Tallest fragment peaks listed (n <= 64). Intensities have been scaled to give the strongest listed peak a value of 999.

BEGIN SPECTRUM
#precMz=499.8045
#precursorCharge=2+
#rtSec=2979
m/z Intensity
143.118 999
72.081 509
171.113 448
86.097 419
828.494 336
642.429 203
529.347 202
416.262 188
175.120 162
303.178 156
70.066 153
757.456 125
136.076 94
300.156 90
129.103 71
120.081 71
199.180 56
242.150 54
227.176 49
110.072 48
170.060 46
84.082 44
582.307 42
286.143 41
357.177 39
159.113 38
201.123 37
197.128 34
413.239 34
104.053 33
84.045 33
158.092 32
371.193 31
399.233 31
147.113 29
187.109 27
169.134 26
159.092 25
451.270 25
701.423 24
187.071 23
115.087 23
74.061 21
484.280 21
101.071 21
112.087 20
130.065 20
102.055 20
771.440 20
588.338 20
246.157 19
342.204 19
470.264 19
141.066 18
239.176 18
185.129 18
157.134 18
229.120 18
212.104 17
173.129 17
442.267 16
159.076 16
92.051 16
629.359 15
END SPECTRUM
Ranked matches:
1. AVADLLLGAR	99%
PTMs: none
Elemental formula: C44H79N13O13
Bond coverage: 8 of 9
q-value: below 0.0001
Labelled peaks: 72.081 -> imm V; 86.097 -> imm L/I; 112.087 -> imm R-NH3; 143.118 -> a(2)+; 158.092 -> y(1)-NH3+; 159.076 -> internal-AD-CO; 171.113 -> b(2)+; 175.120 -> y(1)+; 187.071 -> internal-AD; 199.180 -> internal-LL-CO; 201.123 -> internal-DL-CO; 227.176 -> internal-LL; 229.120 -> internal-DL; 242.150 -> b(3)+; 246.157 -> y(2)+; 300.156 -> internal-ADL; 303.178 -> y(3)+; 342.204 -> internal-DLL; 357.177 -> b(4)+; 399.233 -> y(4)-NH3+; 413.239 -> internal-ADLL; 416.262 -> y(4)+; 442.267 -> a(5)+; 470.264 -> b(5)+; 529.347 -> y(5)+; 642.429 -> y(6)+; 757.456 -> y(7)+; 828.494 -> y(8)+

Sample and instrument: The sample was sourced from Streptomyces peucetius subsp. caesius. Proteins were digested with trypsin. Precursors were fragmented using HCD; instrument: Q Exactive HF.